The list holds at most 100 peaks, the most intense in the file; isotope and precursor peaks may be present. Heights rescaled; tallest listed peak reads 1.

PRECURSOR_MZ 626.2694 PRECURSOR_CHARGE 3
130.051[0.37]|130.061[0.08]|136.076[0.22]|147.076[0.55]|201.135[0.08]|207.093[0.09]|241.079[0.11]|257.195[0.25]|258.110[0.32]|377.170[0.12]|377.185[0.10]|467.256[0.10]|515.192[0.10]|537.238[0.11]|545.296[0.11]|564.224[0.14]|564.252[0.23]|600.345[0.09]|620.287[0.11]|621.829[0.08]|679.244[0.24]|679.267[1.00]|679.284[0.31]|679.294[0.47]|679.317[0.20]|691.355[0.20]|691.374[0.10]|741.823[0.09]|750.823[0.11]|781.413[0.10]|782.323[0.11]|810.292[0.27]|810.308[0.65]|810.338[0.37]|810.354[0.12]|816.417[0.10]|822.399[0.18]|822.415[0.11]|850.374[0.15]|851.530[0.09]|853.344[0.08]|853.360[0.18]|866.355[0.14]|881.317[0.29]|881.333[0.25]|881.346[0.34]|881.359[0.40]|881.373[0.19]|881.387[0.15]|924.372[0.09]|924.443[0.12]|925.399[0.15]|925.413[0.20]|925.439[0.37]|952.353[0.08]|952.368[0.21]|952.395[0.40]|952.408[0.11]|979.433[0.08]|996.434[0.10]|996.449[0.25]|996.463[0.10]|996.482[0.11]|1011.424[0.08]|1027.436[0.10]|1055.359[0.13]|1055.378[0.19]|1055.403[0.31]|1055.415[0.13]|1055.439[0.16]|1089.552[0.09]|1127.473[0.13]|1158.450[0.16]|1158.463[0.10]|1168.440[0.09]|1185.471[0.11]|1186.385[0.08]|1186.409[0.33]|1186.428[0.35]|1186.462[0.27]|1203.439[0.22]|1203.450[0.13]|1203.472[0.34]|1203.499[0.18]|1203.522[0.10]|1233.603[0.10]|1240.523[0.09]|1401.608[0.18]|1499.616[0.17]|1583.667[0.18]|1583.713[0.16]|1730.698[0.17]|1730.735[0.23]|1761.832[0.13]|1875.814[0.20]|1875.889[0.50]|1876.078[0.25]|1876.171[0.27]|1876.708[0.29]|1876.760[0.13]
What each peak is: 147.08 -> y1 +Q | 377.17 -> y3 +TE | 691.36 -> y6 +KSV | 822.40 -> y7 +M | 925.41 -> y8 +C | 996.45 -> y9 +A | 564.25 -> b4 | 679.27 -> b5 +D | 810.31 -> b6 +M | 881.35 -> b7 +A | 952.40 -> b8 +A | 1055.40 -> b9 +C | 1186.43 -> b10 +M | 750.82 -> b13 2+ +KSV | 1730.74 -> b15 +TE | 130.05 -> y1-NH3 | 258.11 -> y2-H2O | 979.43 -> y9-NH3 | 1168.44 -> b10-H2O | 741.82 -> b13-H2O 2+ | 1583.67 -> b14-H2O | 136.08 -> imm. Y
Potential peptides:
  ERYDDMAACMKSVTEQ	95%
Modifications: none
Molecular formula: C75H121N21O29S3
Calculated monoisotopic mass: 1875.7801 Da
Intensity explained: 33%
Bond coverage: 9 of 15
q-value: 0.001
Organism: Homo sapiens
Measured neutral mass: 1875.786 Da
Residues the ladder does not order: E1-D4, K11-V13, T14-E15

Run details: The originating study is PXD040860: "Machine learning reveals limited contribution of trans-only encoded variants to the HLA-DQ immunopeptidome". The sample under study is from Homo sapiens. Experimental condition: run type: fraction series; strain: IHW09090; material: HLA-homozygous B lymphoblastoid cells; medium: RPMI with 15% fetal bovine serum and sodium pyruvate; extract: HLA-DQ-bound peptides (SPVL3 antibody affinity eluate); fraction: RP-HPLC fraction 21. The workflow contained no protease digestion step. The experiment used TripleTOF 5600 as its mass spectrometer.